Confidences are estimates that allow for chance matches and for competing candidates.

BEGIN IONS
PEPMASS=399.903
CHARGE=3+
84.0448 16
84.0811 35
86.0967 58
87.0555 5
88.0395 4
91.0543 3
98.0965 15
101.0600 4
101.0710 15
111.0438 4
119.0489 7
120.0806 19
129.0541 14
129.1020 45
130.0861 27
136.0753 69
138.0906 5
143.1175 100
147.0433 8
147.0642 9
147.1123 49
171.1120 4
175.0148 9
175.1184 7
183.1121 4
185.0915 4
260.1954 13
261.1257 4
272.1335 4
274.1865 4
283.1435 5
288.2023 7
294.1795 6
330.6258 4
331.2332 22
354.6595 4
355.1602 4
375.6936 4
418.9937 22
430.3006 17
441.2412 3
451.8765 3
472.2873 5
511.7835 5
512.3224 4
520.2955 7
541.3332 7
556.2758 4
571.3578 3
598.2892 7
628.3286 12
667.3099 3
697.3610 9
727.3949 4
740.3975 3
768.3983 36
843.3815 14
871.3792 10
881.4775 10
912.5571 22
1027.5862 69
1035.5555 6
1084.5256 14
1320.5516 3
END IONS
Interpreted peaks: 147.1123 [y1+ +K] | 260.1954 [y2+ +I] | 331.2332 [y3+ +A] | 430.3006 [y4+ +V] | 912.5571 [y8+] | 1027.5862 [y9+ +D] | 171.1120 [b1+ +[+57.0215]-L] | 768.3983 [b6+] | 129.1020 [y1-H2O+] | 130.0861 [y1-NH3+] | 541.3332 [y5-NH3+] | 375.6936 [b6-H2O++] | 143.1175 [a1+] | 740.3975 [a6+] | 272.1335 [internal-DR] | 84.0448 [imm. Q-NH3] | 84.0811 [imm. K-NH3] | 86.0967 [imm. L/I] | 88.0395 [imm. D] | 101.0710 [imm. Q]
Peptide: [+57.0215]-LDRPTQVAIK, probability 35%; [+57.0215]-LDRPTQVALK, probability 35%; LD[+57.0215]RPTQVAIK, probability 20%; something else, probability 10%
Neutral mass: 1196.687 Da

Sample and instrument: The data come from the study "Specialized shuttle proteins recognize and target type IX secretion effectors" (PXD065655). The sample was prepared from Flavobacterium johnsoniae. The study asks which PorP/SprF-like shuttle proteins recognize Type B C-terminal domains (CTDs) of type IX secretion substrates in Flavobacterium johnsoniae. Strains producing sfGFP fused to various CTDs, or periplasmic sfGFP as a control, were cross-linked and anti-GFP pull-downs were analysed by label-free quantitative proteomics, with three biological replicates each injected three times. Experimental condition: strain: CJ1827 (streptomycin-resistant derivative of ATCC 17061); material: cell lysate; medium: Casitone Yeast Extract (CYE); extract: anti-GFP co-immunoprecipitation after DSSO cross-linking. The digest was prepared with trypsin. Instrument: Q Exactive Plus. Processing: isotope clusters collapsed and converted to charge 1; other peaks left as measured.